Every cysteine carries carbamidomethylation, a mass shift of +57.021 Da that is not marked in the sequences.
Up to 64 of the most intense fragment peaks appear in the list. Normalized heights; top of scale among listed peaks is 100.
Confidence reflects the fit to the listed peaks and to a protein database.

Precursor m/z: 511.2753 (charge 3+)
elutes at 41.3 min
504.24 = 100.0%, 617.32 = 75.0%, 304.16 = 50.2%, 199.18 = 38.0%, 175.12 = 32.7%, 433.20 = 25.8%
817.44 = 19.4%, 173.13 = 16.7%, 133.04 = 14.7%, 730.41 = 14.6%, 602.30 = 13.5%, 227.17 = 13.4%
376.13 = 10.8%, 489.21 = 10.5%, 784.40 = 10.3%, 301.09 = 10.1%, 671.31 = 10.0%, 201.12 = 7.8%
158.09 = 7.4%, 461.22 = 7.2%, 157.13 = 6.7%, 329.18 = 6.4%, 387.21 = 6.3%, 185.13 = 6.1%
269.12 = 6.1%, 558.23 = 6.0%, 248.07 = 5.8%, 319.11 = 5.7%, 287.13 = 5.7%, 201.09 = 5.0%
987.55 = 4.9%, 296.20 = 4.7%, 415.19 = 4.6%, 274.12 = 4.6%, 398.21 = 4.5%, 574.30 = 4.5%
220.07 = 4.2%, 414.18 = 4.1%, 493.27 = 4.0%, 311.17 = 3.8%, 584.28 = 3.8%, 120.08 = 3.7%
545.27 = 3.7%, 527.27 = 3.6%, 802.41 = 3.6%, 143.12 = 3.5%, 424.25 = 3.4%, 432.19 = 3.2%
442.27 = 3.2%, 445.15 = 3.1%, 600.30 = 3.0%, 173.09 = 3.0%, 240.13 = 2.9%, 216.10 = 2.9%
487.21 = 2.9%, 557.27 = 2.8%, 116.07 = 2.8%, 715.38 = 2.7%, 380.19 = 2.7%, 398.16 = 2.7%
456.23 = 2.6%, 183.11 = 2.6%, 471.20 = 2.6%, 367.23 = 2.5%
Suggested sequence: IICSAGLSLLAEER - 99%
Formula: C65H114N18O22S | Error: -2.3 ppm | Species: Homo sapiens | Order not fixed by the main ion series: S4-A5
Fragment assignments: 175.12 is y1, 304.16 is y2, 433.20 is y3, 504.24 is y4, 617.32 is y5, 730.41 is y6, 817.44 is y7, 987.55 is y9, 227.17 is b2, 387.21 is b3, 545.27 is b5, 602.30 is b6, 715.38 is b7, 802.41 is b8, 158.09 is y1-NH3, 287.13 is y2-NH3, 415.19 is y3-H2O, 487.21 is y4-NH3, 600.30 is y5-NH3, 456.23 is b4-H2O, 584.28 is b6-H2O, 784.40 is b8-H2O, 199.18 is a2, 574.30 is a6, 157.13 is internal LA-CO, 173.09 is internal AE-CO, 173.13 is internal LS-CO, 183.11 is internal LS-H2O, 185.13 is internal LA, 201.09 is internal AE, 201.12 is internal LS, 216.10 is internal SAG, 220.07 is internal CS-CO, 248.07 is internal CS, 274.12 is internal IC, 301.09 is internal CSA-H2O, 319.11 is internal CSA, 329.18 is internal SAGL, 376.13 is internal CSAG, 432.19 is internal ICSA, 133.04 is immonium C(cam)

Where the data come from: Sample from Homo sapiens. Sample conditions: run type: fraction series; strain: HCCLM3; material: cells; health: hepatocellular carcinoma; method: Q Exactive, data-dependent LC-MS/MS. Frag. method: HCD.